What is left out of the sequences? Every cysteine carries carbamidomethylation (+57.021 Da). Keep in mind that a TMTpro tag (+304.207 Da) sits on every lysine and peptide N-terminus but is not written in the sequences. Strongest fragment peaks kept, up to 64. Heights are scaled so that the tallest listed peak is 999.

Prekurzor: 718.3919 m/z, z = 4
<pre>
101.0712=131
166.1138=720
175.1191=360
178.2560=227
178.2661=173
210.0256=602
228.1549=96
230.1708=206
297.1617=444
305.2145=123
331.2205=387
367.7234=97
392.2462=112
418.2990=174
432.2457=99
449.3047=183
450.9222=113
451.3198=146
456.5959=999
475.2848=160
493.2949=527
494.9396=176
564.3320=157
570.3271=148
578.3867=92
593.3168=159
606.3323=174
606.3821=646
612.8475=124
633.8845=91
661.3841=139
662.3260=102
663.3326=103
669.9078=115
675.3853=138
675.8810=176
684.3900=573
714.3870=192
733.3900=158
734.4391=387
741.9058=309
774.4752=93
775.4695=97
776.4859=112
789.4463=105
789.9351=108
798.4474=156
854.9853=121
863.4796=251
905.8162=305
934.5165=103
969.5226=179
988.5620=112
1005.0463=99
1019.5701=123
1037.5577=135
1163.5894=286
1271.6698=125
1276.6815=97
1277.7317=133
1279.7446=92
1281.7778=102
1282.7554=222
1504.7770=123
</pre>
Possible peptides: {"STLQEANDILNNLKDFDRR": "90%"}
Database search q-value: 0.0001; From protein: Laminin subunit gamma-1 (Lamc1, P02468); Species: Mus musculus; Residues the ladder does not order: N7-D8, L10-N11, N12-D15, F16-D17
Fragment ions: 175.1191 y1 +R, 331.2205 y2 +R, 166.1138 y2^2, 593.3168 y4 +FD, 297.1617 y4^2, 684.3900 y8^2, 456.5959 y8^3, 392.2462 b1 +S, 493.2949 b2 +T, 606.3821 b3 +L, 734.4391 b4 +Q, 863.4796 b5 +E, 934.5165 b6 +A, 1163.5894 b8 +ND, 1276.6815 b9 +I, 675.3853 y8-H2O^2, 675.8810 y8-NH3^2, 789.4463 y10-NH3^2, 475.2848 b2-H2O, 578.3867 a3, 774.4752 int. NNLK, 775.4695 int. NLKD, 101.0712 immonium Q, 305.2145 cleaved tag

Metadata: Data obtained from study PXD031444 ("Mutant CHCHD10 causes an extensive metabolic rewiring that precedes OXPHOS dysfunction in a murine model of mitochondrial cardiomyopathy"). Sample: Mus musculus. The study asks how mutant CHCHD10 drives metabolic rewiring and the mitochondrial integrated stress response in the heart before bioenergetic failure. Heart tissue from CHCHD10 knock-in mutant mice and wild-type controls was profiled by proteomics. Experimental condition: material: heart. Proteins were digested with trypsin. Recorded with HCD fragmentation (instrument: Orbitrap Fusion Lumos).